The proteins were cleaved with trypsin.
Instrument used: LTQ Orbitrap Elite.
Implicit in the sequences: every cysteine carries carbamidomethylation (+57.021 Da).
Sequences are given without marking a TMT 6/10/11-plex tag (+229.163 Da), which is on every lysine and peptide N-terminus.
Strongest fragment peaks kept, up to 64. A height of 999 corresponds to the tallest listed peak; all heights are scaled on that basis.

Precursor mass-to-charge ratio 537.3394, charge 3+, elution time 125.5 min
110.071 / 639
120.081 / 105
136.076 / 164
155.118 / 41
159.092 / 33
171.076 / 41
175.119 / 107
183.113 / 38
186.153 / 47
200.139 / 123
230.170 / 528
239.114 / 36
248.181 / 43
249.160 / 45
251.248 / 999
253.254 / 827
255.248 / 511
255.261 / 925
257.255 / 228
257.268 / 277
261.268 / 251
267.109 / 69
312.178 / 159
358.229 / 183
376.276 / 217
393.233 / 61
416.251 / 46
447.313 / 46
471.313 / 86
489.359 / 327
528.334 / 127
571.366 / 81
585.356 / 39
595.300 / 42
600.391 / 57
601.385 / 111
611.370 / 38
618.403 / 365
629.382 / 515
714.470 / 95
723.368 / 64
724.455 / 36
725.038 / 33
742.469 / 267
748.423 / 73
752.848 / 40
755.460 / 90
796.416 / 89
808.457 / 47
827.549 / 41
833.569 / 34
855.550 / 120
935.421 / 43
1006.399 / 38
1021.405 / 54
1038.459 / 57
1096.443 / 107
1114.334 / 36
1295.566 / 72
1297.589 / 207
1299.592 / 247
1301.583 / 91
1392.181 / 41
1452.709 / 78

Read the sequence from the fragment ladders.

For precursor m/z 537.3394 and charge 3+: neutral mass 1608.996 Da.

Reading the y ions from the C-terminus, with water plus a proton (19.018) as the start:
y1 376.276: +357.258 = K(+229.16)
y2 489.359: +113.083 = L/I
y3 618.403: +129.044 = E
y4 755.460: +137.057 = H
Final y -> MH+: 854.54 = an unresolved gap

b ions read from the N-terminal end; the starting point is a proton (1.007):
b1 358.229: +357.222 = Q with the terminal +229.16
b2 471.313: +113.084 = L/I
b3 528.334: +57.021 = G
b4 629.382: +101.048 = T
b5 742.469: +113.087 = L/I
b6 855.550: +113.081 = L/I

The peptide comes out as QIGTLLHELK, calculated mass 1608.997 Da. The steps do not tell L from I, so the letters chosen there are not shown by the ladders.

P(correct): 99%
Interpreted peaks: 110.071: imm(H); 230.170: tag ion; 358.229: b1; 376.276: y1; 471.313: b2; 489.359: y2; 528.334: b3; 600.391: y3-H2O; 601.385: a4; 611.370: b4-H2O; 618.403: y3; 629.382: b4; 714.470: a5; 724.455: b5-H2O; 742.469: b5; 755.460: y4; 855.550: b6